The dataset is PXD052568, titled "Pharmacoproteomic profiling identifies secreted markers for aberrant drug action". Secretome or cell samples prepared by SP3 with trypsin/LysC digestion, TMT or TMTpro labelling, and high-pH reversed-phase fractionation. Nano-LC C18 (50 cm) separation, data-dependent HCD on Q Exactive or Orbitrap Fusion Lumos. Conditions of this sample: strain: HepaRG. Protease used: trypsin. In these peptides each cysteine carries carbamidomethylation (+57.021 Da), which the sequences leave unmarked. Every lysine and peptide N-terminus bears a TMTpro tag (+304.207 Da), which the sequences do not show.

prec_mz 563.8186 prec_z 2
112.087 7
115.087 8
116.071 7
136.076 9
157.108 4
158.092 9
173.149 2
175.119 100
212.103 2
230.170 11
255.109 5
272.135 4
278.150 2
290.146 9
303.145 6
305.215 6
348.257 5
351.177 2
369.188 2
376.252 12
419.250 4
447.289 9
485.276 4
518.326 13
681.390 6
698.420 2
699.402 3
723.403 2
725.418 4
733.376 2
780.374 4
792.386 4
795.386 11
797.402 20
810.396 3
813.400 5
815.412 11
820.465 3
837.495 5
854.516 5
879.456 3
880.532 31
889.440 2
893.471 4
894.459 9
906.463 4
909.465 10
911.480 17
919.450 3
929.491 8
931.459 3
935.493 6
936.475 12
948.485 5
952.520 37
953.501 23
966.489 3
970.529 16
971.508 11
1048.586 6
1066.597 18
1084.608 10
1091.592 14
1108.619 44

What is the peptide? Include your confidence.
AAAYRDR
ID confidence: almost certain, 98%

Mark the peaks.
  175.119 y1
  290.146 y2
  376.252 b1
  447.289 b2
  518.326 b3
  681.390 b4
  837.495 b5
  419.250 b5^2+
  952.520 b6
  157.108 y1-H2O
  158.092 y1-NH3
  272.135 y2-H2O
  733.376 y6-H2O
  820.465 b5-NH3
  935.493 b6-NH3
  348.257 a1
  112.087 immonium R-NH3
  136.076 immonium Y
  305.215 whole tag

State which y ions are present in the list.
y1 and y2.